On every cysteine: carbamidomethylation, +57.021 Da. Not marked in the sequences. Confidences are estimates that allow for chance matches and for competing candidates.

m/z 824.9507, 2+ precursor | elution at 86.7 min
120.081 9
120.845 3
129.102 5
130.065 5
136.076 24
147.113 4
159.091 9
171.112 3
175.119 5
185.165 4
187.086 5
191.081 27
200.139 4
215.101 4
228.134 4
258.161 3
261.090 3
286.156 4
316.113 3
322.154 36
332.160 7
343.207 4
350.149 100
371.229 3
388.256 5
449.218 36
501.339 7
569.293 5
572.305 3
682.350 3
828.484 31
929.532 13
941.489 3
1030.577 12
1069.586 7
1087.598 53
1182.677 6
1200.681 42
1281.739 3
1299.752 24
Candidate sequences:
* YWVLGTTPTELQIK - 99%
Modifications: none
Formula: C78H121N17O22
Precursor mass error: -0.2 ppm
Bond coverage: 9 of 13
Protein: Phytochrome (AXG93_4343s1370, A0A176VU89)
Residues: 452-465
Organism: Marchantia polymorpha
Measured neutral mass: 1647.887 Da
Annotation: [(129.102, "y1-H2O"), (136.076, "imm Y"), (147.113, "y1"), (159.091, "imm W"), (171.112, "internal LG"), (258.161, "internal WV-CO"), (286.156, "internal WV"), (322.154, "a2"), (350.149, "b2"), (371.229, "y3-NH3"), (388.256, "y3"), (449.218, "b3"), (501.339, "y4"), (569.293, "internal PTELQ"), (828.484, "y7"), (929.532, "y8"), (1030.577, "y9"), (1069.586, "y10-H2O"), (1087.598, "y10"), (1182.677, "y11-H2O"), (1200.681, "y11"), (1281.739, "y12-H2O"), (1299.752, "y12")]

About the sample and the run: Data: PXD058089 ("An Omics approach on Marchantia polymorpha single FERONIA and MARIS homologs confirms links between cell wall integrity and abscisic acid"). The sample analysed here came from Marchantia polymorpha. Peptides were produced with trypsin as the protease. The mass spectrometer used was Q Exactive Plus, with HCD as the fragmentation method.